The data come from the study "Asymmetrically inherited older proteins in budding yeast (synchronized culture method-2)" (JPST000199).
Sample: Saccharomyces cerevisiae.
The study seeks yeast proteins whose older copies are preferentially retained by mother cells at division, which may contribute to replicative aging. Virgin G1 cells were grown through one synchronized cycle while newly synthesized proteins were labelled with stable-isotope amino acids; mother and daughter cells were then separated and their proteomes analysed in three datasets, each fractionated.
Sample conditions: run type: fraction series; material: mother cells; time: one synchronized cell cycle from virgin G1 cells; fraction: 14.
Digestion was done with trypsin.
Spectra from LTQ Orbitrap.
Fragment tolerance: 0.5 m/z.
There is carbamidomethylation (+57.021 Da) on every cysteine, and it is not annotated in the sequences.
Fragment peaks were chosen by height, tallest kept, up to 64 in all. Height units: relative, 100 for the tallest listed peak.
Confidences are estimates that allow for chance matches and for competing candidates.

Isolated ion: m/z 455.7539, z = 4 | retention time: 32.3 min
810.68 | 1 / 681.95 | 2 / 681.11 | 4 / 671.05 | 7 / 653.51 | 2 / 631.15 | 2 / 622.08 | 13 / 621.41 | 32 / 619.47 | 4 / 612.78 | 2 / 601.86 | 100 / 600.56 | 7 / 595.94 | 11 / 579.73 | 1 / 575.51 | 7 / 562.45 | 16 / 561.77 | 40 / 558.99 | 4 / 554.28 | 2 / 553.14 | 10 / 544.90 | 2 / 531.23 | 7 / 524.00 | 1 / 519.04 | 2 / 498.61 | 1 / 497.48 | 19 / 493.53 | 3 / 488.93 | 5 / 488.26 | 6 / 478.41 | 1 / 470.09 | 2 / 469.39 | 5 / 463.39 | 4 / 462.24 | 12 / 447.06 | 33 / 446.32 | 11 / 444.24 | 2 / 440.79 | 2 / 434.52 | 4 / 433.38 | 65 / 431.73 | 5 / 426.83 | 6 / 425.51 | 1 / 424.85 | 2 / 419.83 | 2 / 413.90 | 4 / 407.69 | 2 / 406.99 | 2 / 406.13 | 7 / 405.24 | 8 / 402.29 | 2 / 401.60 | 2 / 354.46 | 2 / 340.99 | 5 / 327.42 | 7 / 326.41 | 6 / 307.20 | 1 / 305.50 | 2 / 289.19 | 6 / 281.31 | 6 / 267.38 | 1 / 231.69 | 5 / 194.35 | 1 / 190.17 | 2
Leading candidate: none found